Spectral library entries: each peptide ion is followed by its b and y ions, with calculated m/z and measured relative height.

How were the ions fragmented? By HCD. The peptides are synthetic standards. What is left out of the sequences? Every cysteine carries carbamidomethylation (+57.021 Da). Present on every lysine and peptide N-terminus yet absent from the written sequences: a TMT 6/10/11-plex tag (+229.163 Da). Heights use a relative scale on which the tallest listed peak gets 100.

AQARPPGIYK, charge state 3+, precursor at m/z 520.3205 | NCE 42
Mz = 270.173, rel_int = 2, id = y2(2+)
Mz = 301.207, rel_int = 57, id = b1
Mz = 328.706, rel_int = 38, id = b4(2+)
Mz = 355.226, rel_int = 2, id = y4(2+)
Mz = 376.276, rel_int = 80, id = y1
Mz = 377.232, rel_int = 4, id = b5(2+)
Mz = 403.752, rel_int = 26, id = y5(2+)
Mz = 429.266, rel_int = 89, id = b2
Mz = 452.279, rel_int = 50, id = y6(2+)
Mz = 454.269, rel_int = 10, id = b7(2+)
Mz = 500.303, rel_int = 55, id = b3
Mz = 510.811, rel_int = 8, id = b8(2+)
Mz = 530.329, rel_int = 2, id = y7(2+)
Mz = 539.339, rel_int = 100, id = y2
Mz = 565.848, rel_int = 7, id = y8(2+)
Mz = 592.343, rel_int = 7, id = b9(2+)
Mz = 629.877, rel_int = 14, id = y9(2+)
Mz = 652.423, rel_int = 18, id = y3
Mz = 656.404, rel_int = 11, id = b4
Mz = 709.445, rel_int = 43, id = y4
Mz = 806.497, rel_int = 54, id = y5
Mz = 903.550, rel_int = 46, id = y6
Mz = 907.531, rel_int = 2, id = b7
Mz = 1183.678, rel_int = 1, id = b9

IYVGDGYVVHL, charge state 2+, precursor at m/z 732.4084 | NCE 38
Mz = 269.161, rel_int = 100, id = y2
Mz = 343.254, rel_int = 26, id = b1
Mz = 368.229, rel_int = 12, id = y3
Mz = 467.298, rel_int = 2, id = y4
Mz = 506.318, rel_int = 24, id = b2
Mz = 605.386, rel_int = 20, id = b3
Mz = 662.407, rel_int = 6, id = b4
Mz = 666.861, rel_int = 2, id = b10(2+)
Mz = 687.382, rel_int = 2, id = y6
Mz = 777.434, rel_int = 28, id = b5
Mz = 834.456, rel_int = 41, id = b6
Mz = 859.431, rel_int = 1, id = y8
Mz = 997.519, rel_int = 54, id = b7
Mz = 1096.588, rel_int = 33, id = b8
Mz = 1195.656, rel_int = 13, id = b9

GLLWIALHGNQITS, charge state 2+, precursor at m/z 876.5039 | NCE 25
Mz = 207.098, rel_int = 1, id = y2
Mz = 287.192, rel_int = 1, id = b1
Mz = 400.276, rel_int = 4, id = b2
Mz = 448.240, rel_int = 1, id = y4
Mz = 513.360, rel_int = 9, id = b3
Mz = 562.283, rel_int = 1, id = y5
Mz = 567.355, rel_int = 9, id = b8(2+)
Mz = 595.866, rel_int = 6, id = b9(2+)
Mz = 619.305, rel_int = 6, id = y6
Mz = 652.887, rel_int = 14, id = b10(2+)
Mz = 699.439, rel_int = 8, id = b4
Mz = 716.917, rel_int = 73, id = b11(2+)
Mz = 756.363, rel_int = 21, id = y7
Mz = 773.459, rel_int = 100, id = b12(2+)
Mz = 812.523, rel_int = 13, id = b5
Mz = 823.983, rel_int = 36, id = b13(2+)
Mz = 869.448, rel_int = 7, id = y8
Mz = 883.560, rel_int = 15, id = b6
Mz = 940.485, rel_int = 7, id = y9
Mz = 996.644, rel_int = 21, id = b7
Mz = 1053.569, rel_int = 2, id = y10
Mz = 1133.703, rel_int = 9, id = b8
Mz = 1190.725, rel_int = 1, id = b9
Mz = 1239.648, rel_int = 2, id = y11

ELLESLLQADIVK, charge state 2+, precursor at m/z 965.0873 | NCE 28
Mz = 359.213, rel_int = 34, id = b1
Mz = 376.276, rel_int = 100, id = y1
Mz = 472.297, rel_int = 34, id = b2
Mz = 475.344, rel_int = 37, id = y2
Mz = 585.381, rel_int = 43, id = b3
Mz = 588.428, rel_int = 73, id = y3
Mz = 703.455, rel_int = 27, id = y4
Mz = 714.424, rel_int = 58, id = b4
Mz = 774.492, rel_int = 47, id = y5
Mz = 801.456, rel_int = 39, id = b5
Mz = 902.551, rel_int = 47, id = y6
Mz = 914.540, rel_int = 53, id = b6
Mz = 1015.635, rel_int = 51, id = y7
Mz = 1027.624, rel_int = 53, id = b7
Mz = 1128.719, rel_int = 17, id = y8
Mz = 1155.682, rel_int = 34, id = b8
Mz = 1215.751, rel_int = 42, id = y9
Mz = 1226.719, rel_int = 18, id = b9
Mz = 1341.746, rel_int = 54, id = b10
Mz = 1344.794, rel_int = 28, id = y10
Mz = 1454.830, rel_int = 17, id = b11
Mz = 1457.878, rel_int = 16, id = y11
Mz = 1553.899, rel_int = 21, id = b12
Mz = 1570.962, rel_int = 14, id = y12